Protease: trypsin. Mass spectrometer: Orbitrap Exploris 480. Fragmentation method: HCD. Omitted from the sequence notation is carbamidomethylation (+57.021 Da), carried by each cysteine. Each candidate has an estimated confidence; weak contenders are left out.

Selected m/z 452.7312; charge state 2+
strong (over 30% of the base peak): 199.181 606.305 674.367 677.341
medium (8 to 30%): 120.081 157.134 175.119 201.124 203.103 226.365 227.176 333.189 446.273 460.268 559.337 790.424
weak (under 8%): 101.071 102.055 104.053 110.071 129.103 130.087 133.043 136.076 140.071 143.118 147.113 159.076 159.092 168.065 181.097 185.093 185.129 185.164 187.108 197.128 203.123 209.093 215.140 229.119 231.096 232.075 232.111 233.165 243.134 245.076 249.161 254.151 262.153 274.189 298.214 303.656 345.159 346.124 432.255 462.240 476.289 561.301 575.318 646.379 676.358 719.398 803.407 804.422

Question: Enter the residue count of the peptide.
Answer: Residues: 7.

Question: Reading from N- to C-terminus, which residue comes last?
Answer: That is arginine (R).

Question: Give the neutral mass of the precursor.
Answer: The neutral mass is 903.448 Da, from (m/z − 1.00728) × 2.

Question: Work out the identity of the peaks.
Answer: y1 +R at 175.119, y2 +V at 274.189, y3 +W at 460.268, y4 +V at 559.337, y5 +D at 674.367, y6 +E at 803.407, b2 +TE at 231.096, b3 +D at 346.124, a2 at 203.103, Imm-E at 102.055, Imm-W at 159.092

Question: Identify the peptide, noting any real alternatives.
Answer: TEDVWVR
Confidence in the match: confident
Other contenders: none found

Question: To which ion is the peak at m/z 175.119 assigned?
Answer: The m/z 175.119 peak is y1, meaning the last residue (R), charge 1+.

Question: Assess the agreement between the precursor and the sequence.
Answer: Expected m/z 452.7298; deviation +3.1 ppm.